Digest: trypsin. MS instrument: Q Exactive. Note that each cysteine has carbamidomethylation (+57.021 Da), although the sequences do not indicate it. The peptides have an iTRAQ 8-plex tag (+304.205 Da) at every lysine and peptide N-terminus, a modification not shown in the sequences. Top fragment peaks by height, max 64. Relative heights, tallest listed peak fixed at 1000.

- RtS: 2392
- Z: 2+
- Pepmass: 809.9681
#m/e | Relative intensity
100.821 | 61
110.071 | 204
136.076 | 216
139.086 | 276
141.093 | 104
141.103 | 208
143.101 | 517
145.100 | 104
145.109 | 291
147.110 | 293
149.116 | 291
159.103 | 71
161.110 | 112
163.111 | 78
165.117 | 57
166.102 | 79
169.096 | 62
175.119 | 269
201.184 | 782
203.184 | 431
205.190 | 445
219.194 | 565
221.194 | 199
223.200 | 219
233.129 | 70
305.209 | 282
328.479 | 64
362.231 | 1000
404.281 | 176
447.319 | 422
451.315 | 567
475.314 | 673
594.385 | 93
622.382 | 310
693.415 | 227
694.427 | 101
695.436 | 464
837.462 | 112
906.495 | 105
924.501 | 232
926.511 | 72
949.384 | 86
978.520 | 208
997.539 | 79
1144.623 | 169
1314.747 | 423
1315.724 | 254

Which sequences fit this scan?
GIFASGSPFK
Certainty: almost certain, 99%

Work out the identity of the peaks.
whole tag: 305.21
b1: 362.23
a2: 447.32
y1: 451.32
b2: 475.31
a3: 594.39
b3: 622.38
b4: 693.42
y3: 695.44
b6: 837.46
b7-H2O: 906.50
b7: 924.50
y6: 926.51
y8: 1144.62

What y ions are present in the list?
y1, y3, y6 and y8.

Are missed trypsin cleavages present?
Missed sites: 0.

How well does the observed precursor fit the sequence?
The m/z calculates to 809.9743, so the error is -7.6 ppm.

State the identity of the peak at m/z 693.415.
Peak at m/z 693.415, assigned b4: the first 4 residues (GIFA), charge 1+.